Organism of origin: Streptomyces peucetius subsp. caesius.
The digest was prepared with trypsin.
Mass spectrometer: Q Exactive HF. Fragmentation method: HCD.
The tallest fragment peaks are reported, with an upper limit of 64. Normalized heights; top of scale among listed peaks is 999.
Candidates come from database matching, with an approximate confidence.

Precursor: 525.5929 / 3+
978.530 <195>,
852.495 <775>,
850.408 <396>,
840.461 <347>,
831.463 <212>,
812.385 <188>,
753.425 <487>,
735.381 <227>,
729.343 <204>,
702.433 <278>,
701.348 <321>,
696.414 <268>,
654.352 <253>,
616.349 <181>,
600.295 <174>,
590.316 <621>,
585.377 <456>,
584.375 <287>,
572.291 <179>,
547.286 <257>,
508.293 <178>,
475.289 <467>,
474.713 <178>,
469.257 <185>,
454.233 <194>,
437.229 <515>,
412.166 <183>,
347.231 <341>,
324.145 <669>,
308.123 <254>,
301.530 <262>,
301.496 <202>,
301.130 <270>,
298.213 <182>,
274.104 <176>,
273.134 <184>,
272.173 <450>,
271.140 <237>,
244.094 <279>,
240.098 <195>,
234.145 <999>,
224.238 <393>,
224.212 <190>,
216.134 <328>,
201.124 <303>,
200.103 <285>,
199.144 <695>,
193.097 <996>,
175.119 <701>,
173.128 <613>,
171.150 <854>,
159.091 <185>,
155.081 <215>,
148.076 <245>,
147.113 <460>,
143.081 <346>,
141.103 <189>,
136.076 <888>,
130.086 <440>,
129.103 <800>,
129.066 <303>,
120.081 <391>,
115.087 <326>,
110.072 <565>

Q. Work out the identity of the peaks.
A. {"H immonium": 110.072, "y1-H2O": 129.103, "y1-NH3": 130.086, "Y immonium": 136.076, "y1": 147.113, "W immonium": 159.091, "y4-NH3++": 201.124, "y2-H2O": 216.134, "y2": 234.145, "int. DGA": 244.094, "a2": 272.173, "y3": 347.231, "b3": 437.229, "y5": 475.289, "y6": 590.316, "b4": 600.295, "y7-NH3": 701.348, "b5": 729.343}

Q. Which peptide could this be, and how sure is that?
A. LWHYEQQDGALSK
ID confidence: almost certain, 99%
Other candidates: none found

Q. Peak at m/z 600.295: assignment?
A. Peak m/z 600.295 -> b4: the first 4 residues (LWHY), charge 1+.

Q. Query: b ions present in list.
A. b3, b4 and b5.